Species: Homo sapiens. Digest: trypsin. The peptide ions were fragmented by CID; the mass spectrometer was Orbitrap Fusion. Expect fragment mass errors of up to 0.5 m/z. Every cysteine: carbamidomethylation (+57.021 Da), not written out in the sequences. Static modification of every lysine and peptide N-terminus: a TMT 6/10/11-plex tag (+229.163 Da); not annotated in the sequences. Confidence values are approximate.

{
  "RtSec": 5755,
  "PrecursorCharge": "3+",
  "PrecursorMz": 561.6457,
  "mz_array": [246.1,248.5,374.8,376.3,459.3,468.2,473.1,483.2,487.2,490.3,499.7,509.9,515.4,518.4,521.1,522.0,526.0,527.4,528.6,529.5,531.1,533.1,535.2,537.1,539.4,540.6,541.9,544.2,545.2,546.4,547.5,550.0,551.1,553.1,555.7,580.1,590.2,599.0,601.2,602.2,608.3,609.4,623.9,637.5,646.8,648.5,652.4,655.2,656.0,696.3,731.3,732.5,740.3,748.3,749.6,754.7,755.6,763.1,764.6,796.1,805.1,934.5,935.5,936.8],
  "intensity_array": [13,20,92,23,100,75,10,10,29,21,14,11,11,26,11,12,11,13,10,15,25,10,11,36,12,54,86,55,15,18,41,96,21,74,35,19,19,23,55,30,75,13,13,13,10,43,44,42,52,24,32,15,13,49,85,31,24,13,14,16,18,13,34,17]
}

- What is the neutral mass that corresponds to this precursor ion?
  The m/z less the proton mass (1.00728), all multiplied by 3, is 1681.915 Da.

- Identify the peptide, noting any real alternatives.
  AIAYTWFNLQAR [firm, 99%]

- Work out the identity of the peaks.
  246.1 y2 | 374.8 y6++ | 468.2 b6++ or y7++ | 487.2 y4 | 518.4 y8++ | 541.9 b7++ | 555.7 prec-H2O+++ | 599.0 b8++ | 601.2 y5 | 648.5 b4 | 655.2 b9++ | 748.3 y6 | 749.6 b5 | 934.5 y7 | 935.5 b6

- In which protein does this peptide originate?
  Nuclear factor 1 B-type (NFIB, O00712), residues 26 to 37.

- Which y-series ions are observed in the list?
  y2, y4, y5, y6, y7 and y8.

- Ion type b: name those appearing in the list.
  b4, b5, b6, b7, b8 and b9.

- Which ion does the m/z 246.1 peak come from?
  Peak m/z 246.1 -> y2: the last 2 residues (AR), charge 1+.